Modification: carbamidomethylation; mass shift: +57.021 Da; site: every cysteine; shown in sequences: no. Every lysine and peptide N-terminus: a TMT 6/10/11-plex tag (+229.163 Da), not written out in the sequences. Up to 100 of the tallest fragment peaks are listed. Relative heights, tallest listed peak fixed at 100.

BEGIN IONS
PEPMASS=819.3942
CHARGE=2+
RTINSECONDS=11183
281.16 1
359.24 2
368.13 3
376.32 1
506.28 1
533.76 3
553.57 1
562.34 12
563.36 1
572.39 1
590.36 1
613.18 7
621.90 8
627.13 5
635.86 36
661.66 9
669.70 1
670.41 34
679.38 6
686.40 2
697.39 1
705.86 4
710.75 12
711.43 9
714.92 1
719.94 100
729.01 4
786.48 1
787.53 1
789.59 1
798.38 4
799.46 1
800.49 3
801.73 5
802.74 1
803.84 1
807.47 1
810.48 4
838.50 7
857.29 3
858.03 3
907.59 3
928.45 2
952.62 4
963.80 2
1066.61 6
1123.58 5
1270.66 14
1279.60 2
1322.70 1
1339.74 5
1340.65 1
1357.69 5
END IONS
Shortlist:
  EFGFQNNGFSVY | confident, 99%
PTMs: only the fixed ones | Formula: C74[13C]4H105N16[15N]O22 | Monoisotopic mass: 1636.7725 Da | Precursor error: +0.8 ppm | Backbone bonds with an ion: 6 of 11 | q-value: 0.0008 | Source protein: Nuclear protein localization protein 4 homolog (NPLOC4, Q8TAT6) | Location: 36-47 | Observed mass: 1636.774 Da | Stretches of unproven order: E1-Q5, V11-Y12
Assigned peaks: b9 (1270.66); b5 (838.50); b7 (1066.61); b10-18 (1339.74); b10 (1357.69); b8 (1123.58); b6 (952.62); y7 (800.49); y3 (368.13); y2 (281.16)

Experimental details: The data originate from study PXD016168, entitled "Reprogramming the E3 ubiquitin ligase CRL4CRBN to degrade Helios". The biological source of the sample is Homo sapiens. Sample details: run type: fraction series; strain: Jurkat; material: cells; health: T-cell acute lymphoblastic leukemia cell line; time: 4 hours; tmt channels: vehicle (DMSO) x3, ALV1 1 µM, ALV2 1 µM; fraction: 24. The digestion used trypsin. Run on Orbitrap Fusion Lumos, fragmented with CID. The fragment scans are low resolution (about ±0.5 m/z).